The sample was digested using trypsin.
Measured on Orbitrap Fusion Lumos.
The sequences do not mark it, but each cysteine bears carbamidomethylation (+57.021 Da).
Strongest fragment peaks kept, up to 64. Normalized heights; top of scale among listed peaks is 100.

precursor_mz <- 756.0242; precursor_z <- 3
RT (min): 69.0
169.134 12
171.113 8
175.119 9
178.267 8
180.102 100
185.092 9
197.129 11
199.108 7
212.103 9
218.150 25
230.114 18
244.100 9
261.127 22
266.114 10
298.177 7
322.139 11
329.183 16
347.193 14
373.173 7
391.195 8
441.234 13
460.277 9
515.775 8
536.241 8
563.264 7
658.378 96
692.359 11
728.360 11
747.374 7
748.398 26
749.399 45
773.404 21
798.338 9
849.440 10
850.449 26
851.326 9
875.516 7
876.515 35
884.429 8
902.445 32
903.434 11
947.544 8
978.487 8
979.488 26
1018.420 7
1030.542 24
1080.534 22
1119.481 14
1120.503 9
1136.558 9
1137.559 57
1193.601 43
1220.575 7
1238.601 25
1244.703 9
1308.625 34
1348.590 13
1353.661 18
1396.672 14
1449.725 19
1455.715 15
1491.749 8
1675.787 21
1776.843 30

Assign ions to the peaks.
y6+ 658.378, y10+ 1193.601, y11+ 1308.625, y8+ 902.445, y15+ 1776.843, y2+ 218.150, y9+ 1030.542, b2+ 261.127, y14+ 1675.787, y7+ 773.404, y3-H2O+ 329.183, y3+ 347.193, internal PTLE 441.234, y12++ 728.360, b2-CH4SO+ 197.129, internal TGY 322.139, y4+ 460.277, y8-H2O+ 884.429, y9++ 515.775, internal KED 373.173, b3-CH4SO+ 298.177

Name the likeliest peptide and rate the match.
{"LM[Oxidation]TQTGYFDYKEDPTLEAK": 0.99}
Another precursor seems to contribute: IGTTGTETPFLSER/2 at m/z 754.88, with b2+ 171.113, y1+ 175.119, y3+ 391.195, y6+ 748.398, y8+ 978.487, y10+ 1136.558